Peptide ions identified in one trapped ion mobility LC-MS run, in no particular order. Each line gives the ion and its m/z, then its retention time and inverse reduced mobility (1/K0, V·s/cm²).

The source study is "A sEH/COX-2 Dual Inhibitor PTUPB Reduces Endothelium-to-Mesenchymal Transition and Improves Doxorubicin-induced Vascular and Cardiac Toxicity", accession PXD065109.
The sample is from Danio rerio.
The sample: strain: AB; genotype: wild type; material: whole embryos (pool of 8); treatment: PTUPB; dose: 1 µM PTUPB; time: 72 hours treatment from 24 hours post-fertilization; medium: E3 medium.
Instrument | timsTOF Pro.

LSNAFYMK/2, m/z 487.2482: 32.4 min, 1/K0 0.809
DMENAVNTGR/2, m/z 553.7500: 22.2 min, 1/K0 0.822
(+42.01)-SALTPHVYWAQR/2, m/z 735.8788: 62.7 min, 1/K0 0.998
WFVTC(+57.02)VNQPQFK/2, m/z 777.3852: 64.6 min, 1/K0 0.982
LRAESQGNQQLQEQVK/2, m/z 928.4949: 23.2 min, 1/K0 1.075
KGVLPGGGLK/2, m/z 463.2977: 26.4 min, 1/K0 0.818
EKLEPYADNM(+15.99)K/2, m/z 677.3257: 22.1 min, 1/K0 0.932
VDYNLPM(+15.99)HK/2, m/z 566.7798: 24.7 min, 1/K0 0.868
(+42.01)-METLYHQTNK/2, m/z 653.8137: 55.0 min, 1/K0 0.928
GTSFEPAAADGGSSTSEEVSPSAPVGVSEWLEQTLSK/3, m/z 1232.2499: 67.3 min, 1/K0 1.118
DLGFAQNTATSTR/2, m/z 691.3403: 47.3 min, 1/K0 0.945
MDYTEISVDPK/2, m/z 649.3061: 51.2 min, 1/K0 0.929
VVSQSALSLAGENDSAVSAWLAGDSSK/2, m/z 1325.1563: 65.2 min, 1/K0 1.274
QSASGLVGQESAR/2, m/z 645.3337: 23.6 min, 1/K0 0.901
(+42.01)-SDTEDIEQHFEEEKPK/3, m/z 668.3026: 59.3 min, 1/K0 0.862
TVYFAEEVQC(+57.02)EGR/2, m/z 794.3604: 54.5 min, 1/K0 0.998
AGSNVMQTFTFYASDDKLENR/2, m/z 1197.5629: 67.7 min, 1/K0 1.260
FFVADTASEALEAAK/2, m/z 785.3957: 62.9 min, 1/K0 1.040
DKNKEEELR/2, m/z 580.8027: 15.1 min, 1/K0 0.863
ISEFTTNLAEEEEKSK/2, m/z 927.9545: 62.8 min, 1/K0 1.145
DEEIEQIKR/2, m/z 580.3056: 23.4 min, 1/K0 0.857
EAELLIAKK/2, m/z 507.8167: 27.8 min, 1/K0 0.817
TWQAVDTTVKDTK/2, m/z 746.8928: 28.1 min, 1/K0 1.025
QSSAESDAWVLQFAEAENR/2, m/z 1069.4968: 66.1 min, 1/K0 1.137
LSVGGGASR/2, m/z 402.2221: 20.4 min, 1/K0 0.714
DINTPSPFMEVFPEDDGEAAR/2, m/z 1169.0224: 64.9 min, 1/K0 1.186
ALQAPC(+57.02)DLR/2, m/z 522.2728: 28.7 min, 1/K0 0.824
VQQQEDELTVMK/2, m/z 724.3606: 48.7 min, 1/K0 0.964
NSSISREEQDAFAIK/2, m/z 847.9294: 64.4 min, 1/K0 1.120
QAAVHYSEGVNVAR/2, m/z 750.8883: 25.5 min, 1/K0 0.968
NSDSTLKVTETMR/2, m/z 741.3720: 27.2 min, 1/K0 0.984
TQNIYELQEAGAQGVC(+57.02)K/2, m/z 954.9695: 48.9 min, 1/K0 1.115
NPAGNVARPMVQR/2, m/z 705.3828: 23.9 min, 1/K0 1.007
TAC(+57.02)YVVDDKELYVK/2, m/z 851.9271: 63.3 min, 1/K0 1.102
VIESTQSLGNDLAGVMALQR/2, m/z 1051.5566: 66.5 min, 1/K0 1.178
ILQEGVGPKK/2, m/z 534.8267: 21.8 min, 1/K0 0.844
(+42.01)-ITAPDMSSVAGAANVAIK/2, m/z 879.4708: 62.7 min, 1/K0 1.087
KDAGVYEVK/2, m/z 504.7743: 21.0 min, 1/K0 0.817
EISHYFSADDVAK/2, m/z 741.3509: 63.0 min, 1/K0 0.984
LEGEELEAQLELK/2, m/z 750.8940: 58.7 min, 1/K0 0.995
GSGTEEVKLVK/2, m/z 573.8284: 24.2 min, 1/K0 0.889
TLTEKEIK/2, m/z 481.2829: 20.3 min, 1/K0 0.816
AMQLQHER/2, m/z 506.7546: 19.1 min, 1/K0 0.818
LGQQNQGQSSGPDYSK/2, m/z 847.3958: 20.1 min, 1/K0 0.997
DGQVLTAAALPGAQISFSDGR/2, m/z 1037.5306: 60.5 min, 1/K0 1.164
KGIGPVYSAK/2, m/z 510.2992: 23.7 min, 1/K0 0.825
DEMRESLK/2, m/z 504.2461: 20.7 min, 1/K0 0.816
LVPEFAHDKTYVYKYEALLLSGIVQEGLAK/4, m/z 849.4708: 69.4 min, 1/K0 1.039
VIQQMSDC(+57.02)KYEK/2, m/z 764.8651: 22.8 min, 1/K0 1.022
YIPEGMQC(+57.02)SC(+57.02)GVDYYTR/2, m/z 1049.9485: 52.6 min, 1/K0 1.138
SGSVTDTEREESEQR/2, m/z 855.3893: 18.9 min, 1/K0 1.026
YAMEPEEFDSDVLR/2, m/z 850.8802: 59.9 min, 1/K0 1.025
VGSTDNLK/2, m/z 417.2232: 18.0 min, 1/K0 0.726
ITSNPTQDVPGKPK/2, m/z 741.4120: 24.0 min, 1/K0 0.997
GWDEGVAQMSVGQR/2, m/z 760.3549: 54.0 min, 1/K0 0.964
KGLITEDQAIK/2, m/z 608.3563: 27.3 min, 1/K0 0.894
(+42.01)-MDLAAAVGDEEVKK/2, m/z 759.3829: 61.2 min, 1/K0 1.047